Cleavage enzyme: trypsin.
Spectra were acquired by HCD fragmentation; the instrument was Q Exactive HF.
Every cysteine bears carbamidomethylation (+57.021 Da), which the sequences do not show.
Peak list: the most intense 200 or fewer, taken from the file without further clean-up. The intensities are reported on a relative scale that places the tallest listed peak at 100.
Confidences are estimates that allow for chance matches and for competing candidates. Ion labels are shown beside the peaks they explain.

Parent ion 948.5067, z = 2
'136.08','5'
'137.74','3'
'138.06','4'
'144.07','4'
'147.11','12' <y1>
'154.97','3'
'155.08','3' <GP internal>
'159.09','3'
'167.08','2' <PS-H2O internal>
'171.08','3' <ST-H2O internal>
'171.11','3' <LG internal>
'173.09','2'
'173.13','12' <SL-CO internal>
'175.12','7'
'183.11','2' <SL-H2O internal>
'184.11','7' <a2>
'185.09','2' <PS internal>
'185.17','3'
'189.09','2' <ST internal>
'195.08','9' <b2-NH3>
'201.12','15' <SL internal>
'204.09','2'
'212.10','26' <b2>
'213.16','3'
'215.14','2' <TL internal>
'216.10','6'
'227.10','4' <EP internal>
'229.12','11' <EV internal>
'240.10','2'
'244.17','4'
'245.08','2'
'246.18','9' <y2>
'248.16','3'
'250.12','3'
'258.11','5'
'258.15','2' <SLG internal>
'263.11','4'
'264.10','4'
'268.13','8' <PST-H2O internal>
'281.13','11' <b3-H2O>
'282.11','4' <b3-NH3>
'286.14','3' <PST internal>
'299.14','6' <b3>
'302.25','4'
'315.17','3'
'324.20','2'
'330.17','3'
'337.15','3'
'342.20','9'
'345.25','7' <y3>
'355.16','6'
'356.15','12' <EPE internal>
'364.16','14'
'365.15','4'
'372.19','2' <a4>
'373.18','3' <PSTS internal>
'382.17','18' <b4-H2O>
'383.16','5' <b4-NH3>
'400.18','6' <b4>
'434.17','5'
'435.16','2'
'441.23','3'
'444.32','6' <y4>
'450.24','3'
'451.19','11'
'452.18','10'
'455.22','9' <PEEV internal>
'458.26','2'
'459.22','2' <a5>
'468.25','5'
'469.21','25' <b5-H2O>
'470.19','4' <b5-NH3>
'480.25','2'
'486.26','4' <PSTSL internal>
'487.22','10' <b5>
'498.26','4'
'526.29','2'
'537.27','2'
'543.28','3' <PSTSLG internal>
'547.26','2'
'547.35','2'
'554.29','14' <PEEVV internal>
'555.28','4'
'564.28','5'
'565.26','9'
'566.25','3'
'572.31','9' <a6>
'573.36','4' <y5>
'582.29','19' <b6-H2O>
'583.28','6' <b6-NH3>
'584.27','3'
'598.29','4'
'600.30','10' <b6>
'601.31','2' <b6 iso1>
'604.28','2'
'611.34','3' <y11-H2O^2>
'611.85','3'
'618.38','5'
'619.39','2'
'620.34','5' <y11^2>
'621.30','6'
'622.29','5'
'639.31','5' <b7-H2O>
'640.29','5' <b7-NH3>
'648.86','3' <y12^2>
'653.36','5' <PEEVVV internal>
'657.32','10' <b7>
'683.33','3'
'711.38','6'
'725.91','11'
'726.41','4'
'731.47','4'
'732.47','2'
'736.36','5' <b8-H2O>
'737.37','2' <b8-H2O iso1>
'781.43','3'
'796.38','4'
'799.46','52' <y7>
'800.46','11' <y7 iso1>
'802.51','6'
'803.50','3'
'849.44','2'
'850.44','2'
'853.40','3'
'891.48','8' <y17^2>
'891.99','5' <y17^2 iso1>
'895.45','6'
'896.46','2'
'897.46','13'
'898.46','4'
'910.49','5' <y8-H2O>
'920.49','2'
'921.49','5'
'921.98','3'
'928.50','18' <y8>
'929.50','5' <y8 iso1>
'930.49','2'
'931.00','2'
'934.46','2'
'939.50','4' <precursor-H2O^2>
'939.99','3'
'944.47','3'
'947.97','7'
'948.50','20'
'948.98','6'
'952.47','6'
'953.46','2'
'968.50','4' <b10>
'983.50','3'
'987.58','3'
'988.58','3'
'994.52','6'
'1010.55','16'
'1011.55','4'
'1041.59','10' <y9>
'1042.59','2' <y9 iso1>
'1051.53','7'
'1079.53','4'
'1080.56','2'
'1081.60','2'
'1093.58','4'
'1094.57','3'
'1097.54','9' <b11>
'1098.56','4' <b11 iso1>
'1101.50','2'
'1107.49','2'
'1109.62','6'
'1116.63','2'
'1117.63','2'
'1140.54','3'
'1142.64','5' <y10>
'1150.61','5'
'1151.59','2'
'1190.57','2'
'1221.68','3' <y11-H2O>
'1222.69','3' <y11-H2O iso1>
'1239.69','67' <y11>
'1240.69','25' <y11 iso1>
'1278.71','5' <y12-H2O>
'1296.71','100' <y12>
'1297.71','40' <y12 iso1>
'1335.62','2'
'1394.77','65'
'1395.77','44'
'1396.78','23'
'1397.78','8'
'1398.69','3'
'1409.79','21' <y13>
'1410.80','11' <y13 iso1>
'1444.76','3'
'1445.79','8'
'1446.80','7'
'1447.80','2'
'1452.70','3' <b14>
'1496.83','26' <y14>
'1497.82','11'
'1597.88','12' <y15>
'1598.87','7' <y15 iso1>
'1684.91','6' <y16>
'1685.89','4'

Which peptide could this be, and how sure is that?
NPSTSLGPTLEPEEVVVK
Probability: 99%

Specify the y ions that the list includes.
y1, y2, y3, y4, y5, y7, y8, y9, y10, y11, y12, y13, y14, y15, y16 and y17.

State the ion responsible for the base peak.
Identity of m/z 1296.71: y12 - the last 12 residues (GPTLEPEEVVVK), charge 1+.